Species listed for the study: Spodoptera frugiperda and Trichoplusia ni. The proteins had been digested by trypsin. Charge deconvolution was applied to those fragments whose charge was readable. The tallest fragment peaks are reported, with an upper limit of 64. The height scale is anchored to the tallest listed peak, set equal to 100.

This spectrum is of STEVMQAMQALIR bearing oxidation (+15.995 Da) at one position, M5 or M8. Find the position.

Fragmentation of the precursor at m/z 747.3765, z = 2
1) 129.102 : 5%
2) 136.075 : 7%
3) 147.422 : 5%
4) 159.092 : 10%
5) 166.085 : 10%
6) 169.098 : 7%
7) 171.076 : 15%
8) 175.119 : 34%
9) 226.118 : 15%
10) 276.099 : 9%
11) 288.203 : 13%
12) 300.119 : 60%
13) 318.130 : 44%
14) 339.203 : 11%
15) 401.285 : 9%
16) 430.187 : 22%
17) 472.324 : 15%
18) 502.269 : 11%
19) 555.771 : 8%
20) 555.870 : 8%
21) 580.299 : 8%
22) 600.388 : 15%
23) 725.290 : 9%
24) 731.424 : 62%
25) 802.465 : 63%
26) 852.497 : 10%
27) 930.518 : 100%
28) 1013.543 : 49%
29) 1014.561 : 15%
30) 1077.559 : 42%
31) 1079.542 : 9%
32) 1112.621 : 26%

Position of the modification: M5. Written out: STEVM(ox)QAMQALIR. Evidence: y6 at 731.424, y7 at 802.465 and y8 at 930.518. Fits M5. Does not fit M8.

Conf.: 0.99
What each peak is:
m/z 175.119: y1
m/z 288.203: y2
m/z 401.285: y3
m/z 472.324: y4
m/z 600.388: y5
m/z 731.424: y6
m/z 802.465: y7
m/z 930.518: y8
m/z 1077.559: y9
m/z 318.130: b3
m/z 1112.621: y10-CH4SO
m/z 580.299: y10-NH3++
m/z 171.076: b2-H2O
m/z 300.119: b3-H2O
m/z 276.099: internal M(ox)Q